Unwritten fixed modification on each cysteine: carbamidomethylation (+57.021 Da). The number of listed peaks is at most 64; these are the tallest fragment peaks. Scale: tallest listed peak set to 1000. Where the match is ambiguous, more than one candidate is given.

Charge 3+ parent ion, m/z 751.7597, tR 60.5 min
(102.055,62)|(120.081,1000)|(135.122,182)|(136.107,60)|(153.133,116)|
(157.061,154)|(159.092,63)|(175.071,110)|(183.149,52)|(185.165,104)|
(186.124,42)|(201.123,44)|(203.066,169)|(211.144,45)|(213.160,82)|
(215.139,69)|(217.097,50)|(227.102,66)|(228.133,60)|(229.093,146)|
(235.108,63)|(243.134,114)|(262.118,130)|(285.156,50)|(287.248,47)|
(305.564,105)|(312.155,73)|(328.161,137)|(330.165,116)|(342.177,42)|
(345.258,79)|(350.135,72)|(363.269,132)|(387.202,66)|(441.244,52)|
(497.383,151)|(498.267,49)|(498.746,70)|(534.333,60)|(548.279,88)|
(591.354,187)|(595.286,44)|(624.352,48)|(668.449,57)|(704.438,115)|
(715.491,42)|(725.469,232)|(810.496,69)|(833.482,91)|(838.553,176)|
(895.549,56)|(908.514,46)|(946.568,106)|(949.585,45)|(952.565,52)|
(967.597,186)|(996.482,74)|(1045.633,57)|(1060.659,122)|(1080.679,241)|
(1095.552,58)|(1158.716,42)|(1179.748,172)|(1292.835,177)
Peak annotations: immonium E at 102.055 | immonium F at 120.081 | y1-H2O at 135.122 | y1-NH3 at 136.107 | y1 at 153.133 | int LGG at 228.133 | int GGN at 229.093 | int NGL at 285.156 | b6(2+) at 328.161 | int LNN at 342.177 | y3-H2O at 345.258 | int SDF at 350.135 | y3 at 363.269 | int LNNV at 441.244 | b9(2+) at 498.746 | y5 at 534.333 | b10(2+) at 548.279 | y6 at 591.354 | y7 at 704.438 | y8 at 833.482 | y9 at 946.568 | b9 at 996.482 | y10 at 1045.633 | b10 at 1095.552 | y11 at 1158.716
Candidates:
1. K[Label:13C(6)]SDFNGLNNVLVIELGGNPLK[Label:13C(6)] [99%]
Formula: C88[13C]12H165N27O31
Calculated mass: 2252.2567 Da
Share of listed intensity explained: 46%
Bonds covered: 11 of 20
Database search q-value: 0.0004
Taxon: Mus musculus
Order taken from the database: K1-G6, L7-N9, G17-N18, P19-L20

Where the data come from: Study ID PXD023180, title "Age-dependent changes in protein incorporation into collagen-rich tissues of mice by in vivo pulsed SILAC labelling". The biological material was derived from Mus musculus. Experimental condition: treatment: pulsed SILAC heavy lysine diet. Cleavage enzyme: trypsin. MS2 fragmentation method: HCD.